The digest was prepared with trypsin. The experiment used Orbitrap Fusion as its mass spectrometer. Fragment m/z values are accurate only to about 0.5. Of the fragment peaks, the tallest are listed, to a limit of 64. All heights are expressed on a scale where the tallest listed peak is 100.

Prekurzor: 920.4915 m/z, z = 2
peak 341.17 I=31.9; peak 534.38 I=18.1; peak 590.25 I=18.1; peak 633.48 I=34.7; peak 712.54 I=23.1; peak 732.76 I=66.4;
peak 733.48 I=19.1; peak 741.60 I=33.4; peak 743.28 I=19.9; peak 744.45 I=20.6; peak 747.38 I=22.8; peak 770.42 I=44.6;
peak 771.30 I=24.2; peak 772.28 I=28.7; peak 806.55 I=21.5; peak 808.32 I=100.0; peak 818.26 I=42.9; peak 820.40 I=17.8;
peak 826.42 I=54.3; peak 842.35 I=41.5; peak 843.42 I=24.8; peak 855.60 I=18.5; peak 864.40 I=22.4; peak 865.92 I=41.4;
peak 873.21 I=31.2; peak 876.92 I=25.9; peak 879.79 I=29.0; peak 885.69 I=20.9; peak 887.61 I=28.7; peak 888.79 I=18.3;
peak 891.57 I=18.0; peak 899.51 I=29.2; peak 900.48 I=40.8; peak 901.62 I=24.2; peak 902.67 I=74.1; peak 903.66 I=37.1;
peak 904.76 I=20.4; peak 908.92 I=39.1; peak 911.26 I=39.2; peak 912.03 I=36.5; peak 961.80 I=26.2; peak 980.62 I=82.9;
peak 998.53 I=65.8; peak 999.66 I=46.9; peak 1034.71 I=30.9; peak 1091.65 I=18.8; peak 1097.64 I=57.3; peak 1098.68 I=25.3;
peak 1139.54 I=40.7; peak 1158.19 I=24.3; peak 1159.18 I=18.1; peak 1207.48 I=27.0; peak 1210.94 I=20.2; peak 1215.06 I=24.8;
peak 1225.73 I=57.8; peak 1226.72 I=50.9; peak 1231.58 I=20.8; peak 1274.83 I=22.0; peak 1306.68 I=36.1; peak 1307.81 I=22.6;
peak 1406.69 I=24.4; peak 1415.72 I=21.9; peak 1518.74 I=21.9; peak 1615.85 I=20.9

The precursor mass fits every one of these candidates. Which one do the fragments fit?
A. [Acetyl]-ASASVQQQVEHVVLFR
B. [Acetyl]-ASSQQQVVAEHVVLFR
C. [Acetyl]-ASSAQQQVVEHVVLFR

C; [Acetyl]-ASSAQQQVVEHVVLFR.

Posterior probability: 99%
Peak annotations: 534.38 is y4, 633.48 is y5, 770.42 is y6, 899.51 is y7, 998.53 is y8, 1097.64 is y9, 1225.73 is y10, 741.60 is y12^2, 820.40 is y14^2, 743.28 is b7, 842.35 is b8, 1207.48 is b11, 1306.68 is b12, 1518.74 is b14, 341.17 is b4-H2O, 911.26 is p-H2O^2, 771.30 is y6+i, 843.42 is b8+i, 999.66 is y8+i, 1098.68 is y9+i, 1226.72 is y10+i, 1307.81 is b12+i